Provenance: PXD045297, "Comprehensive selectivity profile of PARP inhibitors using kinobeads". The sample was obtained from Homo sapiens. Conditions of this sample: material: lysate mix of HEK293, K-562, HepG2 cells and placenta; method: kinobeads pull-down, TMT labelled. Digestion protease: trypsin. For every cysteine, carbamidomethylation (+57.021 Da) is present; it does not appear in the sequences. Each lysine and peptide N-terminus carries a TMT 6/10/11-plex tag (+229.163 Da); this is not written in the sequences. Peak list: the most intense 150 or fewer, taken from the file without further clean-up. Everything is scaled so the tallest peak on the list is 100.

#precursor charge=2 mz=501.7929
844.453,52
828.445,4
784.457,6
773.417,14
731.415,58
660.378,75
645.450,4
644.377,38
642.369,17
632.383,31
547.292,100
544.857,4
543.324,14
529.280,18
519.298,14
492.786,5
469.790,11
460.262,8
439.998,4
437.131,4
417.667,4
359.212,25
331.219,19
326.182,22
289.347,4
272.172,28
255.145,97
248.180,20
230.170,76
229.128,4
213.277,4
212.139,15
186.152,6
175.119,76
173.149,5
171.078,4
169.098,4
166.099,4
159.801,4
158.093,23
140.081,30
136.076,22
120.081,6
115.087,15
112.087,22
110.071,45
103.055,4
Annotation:
m/z 112.087: R-NH3 immonium
m/z 158.093: y1-NH3
m/z 169.098: int AP
m/z 175.119: y1
m/z 230.170: whole tag
m/z 255.145: y2-NH3
m/z 272.172: y2
m/z 326.182: y3-NH3
m/z 331.219: a1
m/z 359.212: b1
m/z 460.262: b2
m/z 492.786: p-H2O++
m/z 519.298: a3
m/z 529.280: b3-H2O
m/z 543.324: y5
m/z 547.292: b3
m/z 632.383: a4
m/z 642.369: b4-H2O
m/z 644.377: y6
m/z 660.378: b4
m/z 731.415: b5
Suggested sequence: ETSIAPR
Posterior probability: 0.99
Modifications: only the fixed ones | Molecular formula: C40[13C]4H76N11[15N]O14 | Error: +0.4 ppm | Explained intensity: 72% | Bond coverage: 6 of 6 | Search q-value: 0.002 | Order taken from the database: none